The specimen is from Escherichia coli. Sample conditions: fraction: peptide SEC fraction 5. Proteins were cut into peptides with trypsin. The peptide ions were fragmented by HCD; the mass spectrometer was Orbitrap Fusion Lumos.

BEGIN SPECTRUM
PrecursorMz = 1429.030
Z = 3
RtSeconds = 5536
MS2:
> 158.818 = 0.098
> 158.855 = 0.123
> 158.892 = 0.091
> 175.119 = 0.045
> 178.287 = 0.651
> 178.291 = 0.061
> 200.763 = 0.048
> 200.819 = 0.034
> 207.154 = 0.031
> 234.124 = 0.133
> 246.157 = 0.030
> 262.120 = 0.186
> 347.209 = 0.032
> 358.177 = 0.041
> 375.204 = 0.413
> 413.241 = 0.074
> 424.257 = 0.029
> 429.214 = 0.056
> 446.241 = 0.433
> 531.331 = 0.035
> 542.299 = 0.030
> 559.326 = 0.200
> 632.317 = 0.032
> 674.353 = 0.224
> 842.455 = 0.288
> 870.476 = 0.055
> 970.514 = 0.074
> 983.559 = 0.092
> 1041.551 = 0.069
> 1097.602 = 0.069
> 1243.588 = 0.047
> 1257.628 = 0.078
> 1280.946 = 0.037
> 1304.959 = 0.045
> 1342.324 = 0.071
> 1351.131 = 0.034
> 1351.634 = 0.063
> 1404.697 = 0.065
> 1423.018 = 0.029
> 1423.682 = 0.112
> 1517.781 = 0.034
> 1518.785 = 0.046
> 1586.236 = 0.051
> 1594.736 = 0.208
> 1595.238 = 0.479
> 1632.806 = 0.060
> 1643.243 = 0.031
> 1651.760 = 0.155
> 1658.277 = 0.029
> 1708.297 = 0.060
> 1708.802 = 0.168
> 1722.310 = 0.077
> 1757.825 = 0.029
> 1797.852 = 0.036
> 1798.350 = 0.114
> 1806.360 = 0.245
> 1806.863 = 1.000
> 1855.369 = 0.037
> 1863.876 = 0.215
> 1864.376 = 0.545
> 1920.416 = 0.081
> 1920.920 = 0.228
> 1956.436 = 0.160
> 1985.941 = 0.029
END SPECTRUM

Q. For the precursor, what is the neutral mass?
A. Applying (m/z − 1.00728) × 3 yields 4284.068 Da.

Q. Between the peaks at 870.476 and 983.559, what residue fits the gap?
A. The residue matching the gap of 113.083 is leucine or isoleucine (L/I), residue mass 113.084.

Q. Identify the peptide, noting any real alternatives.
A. {"NFLAIDPVLNPENFSQGHLMWNDDLFSEAQPLWEAAR": "very high"}

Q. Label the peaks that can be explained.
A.
- 175.119: y1
- 246.157: y2
- 632.317: y5
- 842.455: y7
- 970.514: y8
- 1041.551: y9
- 1257.628: y11
- 1404.697: y12
- 1517.781: y13
- 1632.806: y14
- 1243.588: y21^2+
- 1351.131: y23^2+
- 1594.736: y27^2+
- 1651.760: y28^2+
- 1708.297: y29^2+
- 1757.825: y30^2+
- 1806.360: y31^2+
- 1863.876: y32^2+
- 262.120: b2
- 375.204: b3
- 446.241: b4
- 559.326: b5
- 674.353: b6
- 870.476: b8
- 983.559: b9
- 1097.602: b10
- 1658.277: b29^2+
- 1722.310: b30^2+
- 1920.416: b33^2+
- 1586.236: y27-17^2+
- 1643.243: y28-17^2+
- 1797.852: y31-17^2+
- 1855.369: y32-17^2+
- 358.177: b3-17
- 429.214: b4-17
- 542.299: b5-17
- 234.124: a2
- 347.209: a3
- 531.331: a5
- 1423.018: p-18^3+
- 413.241: int LAID
- 424.257: int PVLN
- 1351.634: y23^2+ iso1
- 1518.785: y13 iso1
- 1595.238: y27^2+ iso1
- 1708.802: y29^2+ iso1
- 1798.350: y31-17^2+ iso1
- 1806.863: y31^2+ iso1
- 1864.376: y32^2+ iso1
- 1920.920: b33^2+ iso1

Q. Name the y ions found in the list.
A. y1, y2, y5, y7, y8, y9, y11, y12, y13, y14, y21, y23, y27, y28, y29, y30, y31 and y32.

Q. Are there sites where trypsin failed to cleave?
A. None were missed.

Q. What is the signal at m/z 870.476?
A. m/z 870.476 corresponds to b8, i.e. the first 8 residues (NFLAIDPV), charge 1+.